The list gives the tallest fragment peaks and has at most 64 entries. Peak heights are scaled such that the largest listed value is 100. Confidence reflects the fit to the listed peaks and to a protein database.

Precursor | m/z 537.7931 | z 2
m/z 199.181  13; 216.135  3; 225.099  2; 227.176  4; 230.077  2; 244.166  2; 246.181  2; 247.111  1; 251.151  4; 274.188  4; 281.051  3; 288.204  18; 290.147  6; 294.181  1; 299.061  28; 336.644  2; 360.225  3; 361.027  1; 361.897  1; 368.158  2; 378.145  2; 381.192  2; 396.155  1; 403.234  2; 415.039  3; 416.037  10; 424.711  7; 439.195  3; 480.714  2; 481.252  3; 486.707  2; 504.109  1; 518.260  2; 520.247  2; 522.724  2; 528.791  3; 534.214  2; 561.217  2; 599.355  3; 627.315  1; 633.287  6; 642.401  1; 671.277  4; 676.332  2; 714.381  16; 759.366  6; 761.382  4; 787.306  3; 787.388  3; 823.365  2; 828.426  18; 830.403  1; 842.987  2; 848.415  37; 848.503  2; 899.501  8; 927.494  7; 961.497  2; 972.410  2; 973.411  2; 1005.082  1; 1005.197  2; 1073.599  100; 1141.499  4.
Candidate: IISKDDDLR
Estimated confidence: high
Monoisotopic mass: 1073.5717 Da; Error: -0.0 ppm; Matched intensity: 27%; Neutral mass: 1073.572 Da
Peaks accounted for:
y2 +LR	288.204
y3 +D	403.234
y4 +D	518.260
y5 +D	633.287
y6 +K	761.382
y6(2+)	381.192
y7 +S	848.415
y7(2+)	424.711
y8 +I	961.497
y8(2+)	481.252
b2 +II	227.176
b7	787.388
y7-H2O	830.403
a2	199.181
precursor-H2O(2+)	528.791

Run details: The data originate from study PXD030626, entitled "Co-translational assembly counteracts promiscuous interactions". In terms of species, the sample is from Saccharomyces cerevisiae. Sample conditions: material: affinity pull-down eluate. The protein sample was treated with trypsin for digestion. MS/MS acquired on Orbitrap Fusion Lumos. The software merged each recognised isotope cluster into one peak at charge 1.